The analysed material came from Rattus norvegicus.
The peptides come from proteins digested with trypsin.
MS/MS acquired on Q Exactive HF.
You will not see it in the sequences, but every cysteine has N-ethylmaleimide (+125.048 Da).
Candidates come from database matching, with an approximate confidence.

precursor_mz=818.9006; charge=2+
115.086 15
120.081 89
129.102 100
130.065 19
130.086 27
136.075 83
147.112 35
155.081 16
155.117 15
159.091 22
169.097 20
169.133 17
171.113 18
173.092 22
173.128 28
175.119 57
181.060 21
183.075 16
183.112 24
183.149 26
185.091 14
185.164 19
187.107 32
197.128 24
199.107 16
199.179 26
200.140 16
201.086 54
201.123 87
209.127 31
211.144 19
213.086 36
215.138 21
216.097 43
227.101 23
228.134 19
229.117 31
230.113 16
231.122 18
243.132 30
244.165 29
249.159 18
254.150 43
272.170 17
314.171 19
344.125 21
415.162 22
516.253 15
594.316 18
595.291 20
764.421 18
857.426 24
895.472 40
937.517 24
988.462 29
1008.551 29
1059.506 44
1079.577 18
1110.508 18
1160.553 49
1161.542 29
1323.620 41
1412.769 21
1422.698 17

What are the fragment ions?
175.119 y1 +R
516.253 y3 +LC
857.426 y6 +NQV
988.462 y7 +M
1059.506 y8 +A
1160.553 y9 +T
1323.620 y10 +Y
201.086 b2 +EA
314.171 b3 +I
183.075 b2-H2O
173.092 a2
136.075 imm. Y

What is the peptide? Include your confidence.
{"EAIYTAMNQVLCR": 0.90}

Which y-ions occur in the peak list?
y1, y3, y6, y7, y8, y9 and y10.